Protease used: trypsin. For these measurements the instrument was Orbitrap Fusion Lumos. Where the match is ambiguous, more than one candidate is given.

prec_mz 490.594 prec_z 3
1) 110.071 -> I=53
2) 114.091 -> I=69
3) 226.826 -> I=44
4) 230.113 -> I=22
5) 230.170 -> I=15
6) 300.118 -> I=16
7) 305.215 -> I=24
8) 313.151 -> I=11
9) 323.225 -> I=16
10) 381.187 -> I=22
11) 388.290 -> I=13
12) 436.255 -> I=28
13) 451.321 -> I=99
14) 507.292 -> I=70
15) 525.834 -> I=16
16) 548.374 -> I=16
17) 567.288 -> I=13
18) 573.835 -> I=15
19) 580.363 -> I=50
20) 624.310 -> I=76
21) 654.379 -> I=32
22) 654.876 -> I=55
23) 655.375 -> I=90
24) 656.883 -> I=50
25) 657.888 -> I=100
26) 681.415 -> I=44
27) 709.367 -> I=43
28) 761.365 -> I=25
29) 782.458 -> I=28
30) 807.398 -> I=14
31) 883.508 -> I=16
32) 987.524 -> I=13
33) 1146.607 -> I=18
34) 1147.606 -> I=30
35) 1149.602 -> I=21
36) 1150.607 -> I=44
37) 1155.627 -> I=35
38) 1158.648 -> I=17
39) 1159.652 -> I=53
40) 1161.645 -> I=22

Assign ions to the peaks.
451.321 is y1 +K(tmtpro); 580.363 is y2 +E; 681.415 is y3 +T; 782.458 is y4 +T; 883.508 is y5 +T; 114.091 is a1; 305.215 is cleaved tag

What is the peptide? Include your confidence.
(ac)-VDTTQTTTEK(tmtpro)
P(correct): 99%

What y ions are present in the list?
y1, y2, y3, y4 and y5.